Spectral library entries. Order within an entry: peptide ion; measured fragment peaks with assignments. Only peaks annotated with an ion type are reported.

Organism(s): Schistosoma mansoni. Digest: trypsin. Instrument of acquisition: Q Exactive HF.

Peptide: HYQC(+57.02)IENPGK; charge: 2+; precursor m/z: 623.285
86.097	130 (imm L/I);
110.071	999 (imm H);
129.102	365 (y1-H2O);
130.086	192 (y1-NH3);
147.112	292 (y1);
204.134	236 (y2);
273.134	499 (a2);
283.176	78 (y3-H2O);
292.127	67 (int YQ);
301.128	454 (b2);
301.186	786 (y3);
411.177	223 (b3-H2O);
415.229	208 (y4);
589.218	242 (b4);
702.301	112 (b5);
817.386	122 (y7);
831.335	240 (b6);
928.416	170 (y8-NH3);
1108.505	177 (y9)
Match confidence: very strong